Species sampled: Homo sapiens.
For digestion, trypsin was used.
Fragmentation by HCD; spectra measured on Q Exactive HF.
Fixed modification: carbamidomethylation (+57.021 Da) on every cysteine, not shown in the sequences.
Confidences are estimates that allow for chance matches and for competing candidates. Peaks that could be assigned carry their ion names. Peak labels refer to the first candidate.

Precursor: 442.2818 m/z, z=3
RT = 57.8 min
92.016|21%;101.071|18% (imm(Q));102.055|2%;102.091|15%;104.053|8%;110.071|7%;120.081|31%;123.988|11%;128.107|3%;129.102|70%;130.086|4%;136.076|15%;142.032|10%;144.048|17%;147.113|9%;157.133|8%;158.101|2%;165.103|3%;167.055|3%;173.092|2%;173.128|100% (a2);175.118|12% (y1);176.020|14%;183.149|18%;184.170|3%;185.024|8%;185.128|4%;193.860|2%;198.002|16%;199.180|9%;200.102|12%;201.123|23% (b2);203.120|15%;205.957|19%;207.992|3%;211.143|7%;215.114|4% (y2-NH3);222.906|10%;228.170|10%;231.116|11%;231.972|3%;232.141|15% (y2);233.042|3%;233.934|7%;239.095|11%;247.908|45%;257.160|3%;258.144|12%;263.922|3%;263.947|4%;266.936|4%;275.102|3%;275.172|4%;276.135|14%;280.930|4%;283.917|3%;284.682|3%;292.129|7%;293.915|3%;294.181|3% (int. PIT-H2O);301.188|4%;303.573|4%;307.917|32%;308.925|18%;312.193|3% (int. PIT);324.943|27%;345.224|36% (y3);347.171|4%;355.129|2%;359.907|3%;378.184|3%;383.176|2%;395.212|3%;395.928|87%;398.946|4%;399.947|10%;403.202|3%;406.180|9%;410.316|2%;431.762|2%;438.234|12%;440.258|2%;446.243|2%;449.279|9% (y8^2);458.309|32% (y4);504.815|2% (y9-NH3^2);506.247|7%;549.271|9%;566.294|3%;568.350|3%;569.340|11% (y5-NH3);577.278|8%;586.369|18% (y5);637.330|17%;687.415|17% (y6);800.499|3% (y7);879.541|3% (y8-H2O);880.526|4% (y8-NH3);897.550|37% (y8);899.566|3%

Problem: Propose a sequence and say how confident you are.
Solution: SLVKPITQLLGR (0.99)

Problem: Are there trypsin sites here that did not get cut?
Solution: It has none.

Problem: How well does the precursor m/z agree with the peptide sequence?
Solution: theoretical_mz=442.2819; error=-0.2 ppm.

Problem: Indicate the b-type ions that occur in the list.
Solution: b2.